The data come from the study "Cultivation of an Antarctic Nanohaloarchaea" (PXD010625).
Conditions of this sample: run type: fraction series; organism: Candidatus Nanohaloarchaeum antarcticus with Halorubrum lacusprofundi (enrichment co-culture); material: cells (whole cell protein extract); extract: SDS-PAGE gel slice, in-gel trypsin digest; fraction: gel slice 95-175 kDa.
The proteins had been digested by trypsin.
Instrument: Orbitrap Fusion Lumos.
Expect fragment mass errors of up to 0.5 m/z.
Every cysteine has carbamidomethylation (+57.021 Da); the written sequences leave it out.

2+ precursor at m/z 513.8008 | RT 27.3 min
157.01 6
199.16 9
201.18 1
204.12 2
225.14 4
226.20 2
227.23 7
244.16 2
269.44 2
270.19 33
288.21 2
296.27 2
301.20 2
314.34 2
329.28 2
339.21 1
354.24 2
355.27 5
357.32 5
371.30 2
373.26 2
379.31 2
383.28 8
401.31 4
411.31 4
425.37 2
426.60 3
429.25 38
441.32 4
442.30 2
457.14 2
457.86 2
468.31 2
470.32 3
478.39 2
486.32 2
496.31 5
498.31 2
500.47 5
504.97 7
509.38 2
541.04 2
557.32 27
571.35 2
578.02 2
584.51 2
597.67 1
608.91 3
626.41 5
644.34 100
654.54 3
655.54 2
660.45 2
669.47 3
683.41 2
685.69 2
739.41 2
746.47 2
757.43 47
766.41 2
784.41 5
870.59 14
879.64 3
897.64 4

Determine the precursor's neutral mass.
With 1.00728 as the proton mass, (m/z − 1.00728) × 2 = 1025.587 Da.

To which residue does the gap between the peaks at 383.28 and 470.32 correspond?
Subtraction gives 87.04, which matches the residue mass of serine (S) (87.03).

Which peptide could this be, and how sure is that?
GVLISGAPGAGK
Probability: 0.99

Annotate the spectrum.
429.25 -> y(5); 557.32 -> y(7); 644.34 -> y(8); 757.43 -> y(9); 379.31 -> y(9)²⁺; 870.59 -> y(10); 157.01 -> b(2); 270.19 -> b(3); 383.28 -> b(4); 470.32 -> b(5); 411.31 -> y(5)-H2O; 626.41 -> y(8)-H2O; 355.27 -> a(4); 504.97 -> parent-H2O²⁺

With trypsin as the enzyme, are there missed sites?
Zero.

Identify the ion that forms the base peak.
At m/z 644.34 the ion is y(8), which denotes the last 8 residues (SGAPGAGK), charge 1+.

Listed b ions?
b2, b3, b4 and b5.

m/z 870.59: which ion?
Peak at m/z 870.59, assigned y(10): the last 10 residues (LISGAPGAGK), charge 1+.